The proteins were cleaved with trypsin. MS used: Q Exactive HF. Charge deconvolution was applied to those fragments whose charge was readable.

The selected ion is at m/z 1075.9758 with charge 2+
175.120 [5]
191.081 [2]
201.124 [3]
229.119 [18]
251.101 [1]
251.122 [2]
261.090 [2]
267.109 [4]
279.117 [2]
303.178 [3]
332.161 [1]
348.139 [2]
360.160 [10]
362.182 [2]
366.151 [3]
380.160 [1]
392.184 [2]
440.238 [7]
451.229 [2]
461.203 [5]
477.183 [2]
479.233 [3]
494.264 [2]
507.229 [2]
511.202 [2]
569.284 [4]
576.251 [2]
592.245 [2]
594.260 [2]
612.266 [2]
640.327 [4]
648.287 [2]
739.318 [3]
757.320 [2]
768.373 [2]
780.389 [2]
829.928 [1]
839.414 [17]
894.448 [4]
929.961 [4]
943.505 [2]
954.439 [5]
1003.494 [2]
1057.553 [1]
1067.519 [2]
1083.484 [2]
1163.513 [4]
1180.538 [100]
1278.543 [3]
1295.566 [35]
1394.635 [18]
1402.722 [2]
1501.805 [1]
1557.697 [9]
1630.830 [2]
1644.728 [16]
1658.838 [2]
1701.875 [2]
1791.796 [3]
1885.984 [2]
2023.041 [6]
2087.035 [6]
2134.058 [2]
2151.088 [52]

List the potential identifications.
VEMFSYVDPEDAQAEHQR [99%]

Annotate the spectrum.
* 175.12 = y1
* 303.18 = y2
* 440.24 = y3
* 569.28 = y4
* 768.37 = y6
* 839.41 = y7
* 954.44 = y8
* 1083.48 = y9
* 1180.54 = y10
* 1295.57 = y11
* 648.29 = y11++
* 1394.64 = y12
* 1557.70 = y13
* 1644.73 = y14
* 1791.80 = y15
* 229.12 = b2
* 360.16 = b3
* 507.23 = b4
* 594.26 = b5
* 757.32 = b6
* 1163.51 = y10-NH3
* 1278.54 = y11-NH3
* 576.25 = b5-H2O
* 739.32 = b6-H2O
* 201.12 = a2
* 332.16 = a3
* 479.23 = a4
* 251.10 = internal SY
* 251.12 = internal MF-CO
* 261.09 = internal EM
* 267.11 = internal EH
* 279.12 = internal MF
* 348.14 = internal MFS-H2O
* 366.15 = internal MFS
* 612.27 = internal PEDAQA